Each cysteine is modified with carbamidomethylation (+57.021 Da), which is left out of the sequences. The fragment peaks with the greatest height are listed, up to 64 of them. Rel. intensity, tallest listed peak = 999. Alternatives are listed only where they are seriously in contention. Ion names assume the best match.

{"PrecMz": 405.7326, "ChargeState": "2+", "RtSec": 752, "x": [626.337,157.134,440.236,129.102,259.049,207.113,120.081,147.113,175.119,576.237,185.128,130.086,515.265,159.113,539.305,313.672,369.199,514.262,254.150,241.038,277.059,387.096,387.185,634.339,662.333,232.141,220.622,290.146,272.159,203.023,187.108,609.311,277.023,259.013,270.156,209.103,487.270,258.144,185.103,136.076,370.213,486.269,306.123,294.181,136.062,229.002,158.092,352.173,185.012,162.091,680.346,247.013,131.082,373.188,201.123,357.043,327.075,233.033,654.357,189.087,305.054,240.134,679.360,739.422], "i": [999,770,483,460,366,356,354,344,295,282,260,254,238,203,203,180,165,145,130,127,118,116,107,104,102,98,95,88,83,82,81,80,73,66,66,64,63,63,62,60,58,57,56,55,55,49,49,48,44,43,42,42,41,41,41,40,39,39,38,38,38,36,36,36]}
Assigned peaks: 157.134 [a2], 158.092 [y1-17], 159.113 [int(SV-28)], 175.119 [y1], 185.128 [b2], 187.108 [int(SV)], 201.123 [int(LS)], 209.103 [int(AH)], 220.622 [y4^2+], 232.141 [y2], 240.134 [int(SVA-18)], 254.150 [b3-18], 258.144 [int(SVA)], 270.156 [y5^2+], 272.159 [b3], 313.672 [y6^2+], 352.173 [y3-17], 369.199 [y3], 370.213 [y7^2+], 440.236 [y4], 539.305 [y5], 609.311 [y6-17], 626.337 [y6], 739.422 [y7]
Ranking:
  ALSVAHGR (99%)
Formula: C34H59N13O10; Monoisotopic mass: 809.4508 Da; Share of listed intensity explained: 49%; Bonds covered: 7 of 7; Protein's organism: Homo sapiens; Termini: one end was not made by the enzyme

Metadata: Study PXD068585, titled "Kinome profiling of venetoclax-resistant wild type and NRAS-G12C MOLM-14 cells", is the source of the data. Sample from Homo sapiens. The study asks how acute myeloid leukemia cells become resistant to venetoclax and gilteritinib, with RAS pathway stimulation as the suspected cause. Kinome profiling by multiplexed kinase inhibitor bead enrichment compared MOLM-14 cells with wild type or G12C-mutant NRAS, either treatment-naive or venetoclax resistant. Cell lysates (1 mg protein) enriched on multiplexed kinase inhibitor beads, eluted, reduced/alkylated, trypsin digested, C18 desalted; 120-min C18 nanoLC gradient, Orbitrap DDA (HCD, 20 dependent scans). Sample details: strain: MOLM-14; material: cells; genotype: NRAS G12C; extract: multiplexed kinase inhibitor bead enrichment. The protease here was trypsin. MS2 spectra: HCD, acquired on Q Exactive HF.